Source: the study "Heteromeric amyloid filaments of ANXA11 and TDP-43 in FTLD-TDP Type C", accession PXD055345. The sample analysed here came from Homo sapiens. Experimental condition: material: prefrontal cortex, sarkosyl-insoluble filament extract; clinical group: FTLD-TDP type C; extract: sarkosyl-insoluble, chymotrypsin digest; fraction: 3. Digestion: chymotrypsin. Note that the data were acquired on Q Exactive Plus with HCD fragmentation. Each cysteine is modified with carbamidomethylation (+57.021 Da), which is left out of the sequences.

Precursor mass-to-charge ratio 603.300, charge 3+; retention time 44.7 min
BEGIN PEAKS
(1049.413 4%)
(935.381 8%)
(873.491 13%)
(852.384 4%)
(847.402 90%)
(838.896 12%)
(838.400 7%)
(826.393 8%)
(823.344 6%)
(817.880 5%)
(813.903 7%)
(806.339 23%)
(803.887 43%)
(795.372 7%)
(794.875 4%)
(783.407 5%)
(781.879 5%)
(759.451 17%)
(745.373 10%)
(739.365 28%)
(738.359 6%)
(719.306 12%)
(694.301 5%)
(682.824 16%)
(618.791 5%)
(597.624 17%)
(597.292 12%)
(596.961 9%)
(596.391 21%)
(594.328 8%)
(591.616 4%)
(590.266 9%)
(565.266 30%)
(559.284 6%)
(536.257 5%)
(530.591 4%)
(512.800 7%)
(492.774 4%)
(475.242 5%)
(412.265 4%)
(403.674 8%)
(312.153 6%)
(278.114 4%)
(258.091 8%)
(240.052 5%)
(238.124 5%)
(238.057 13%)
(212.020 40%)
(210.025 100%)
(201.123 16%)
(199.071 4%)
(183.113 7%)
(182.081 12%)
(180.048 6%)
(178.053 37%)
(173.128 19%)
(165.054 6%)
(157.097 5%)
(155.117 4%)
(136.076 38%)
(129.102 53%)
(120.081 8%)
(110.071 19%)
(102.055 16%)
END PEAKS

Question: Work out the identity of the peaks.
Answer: 182.081: y1 +Y, 475.242: y3 +RH, 238.124: y3^2+, 590.266: y4 +D, 719.306: y5 +E, 806.339: y6 +S, 403.674: y6^2+, 935.381: y7 +E, 1049.413: y8 +N, 826.393: y13^2+, 157.097: b2 +GV, 412.265: b4 +VR, 596.391: b6 +LA, 759.451: b7 +Y, 873.491: b8 +N, 745.373: b13^2+, 813.903: b14^2+ +H, 817.880: y13-NH3^2+, 492.774: b9-H2O^2+, 129.102: a2, 597.292: precursor-H2O^3+, 597.624: precursor-NH3^3+, 102.055: immonium E, 110.071: immonium H, 136.076: immonium Y

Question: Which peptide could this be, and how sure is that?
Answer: GVVRLAYNESEDRHY (probable, 90%)

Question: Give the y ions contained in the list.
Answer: y1, y3, y4, y5, y6, y7, y8 and y13.

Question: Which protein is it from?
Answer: Calcium/calmodulin-dependent protein kinase kinase 1 (CAMKK1, Q8N5S9), residues 140 to 154.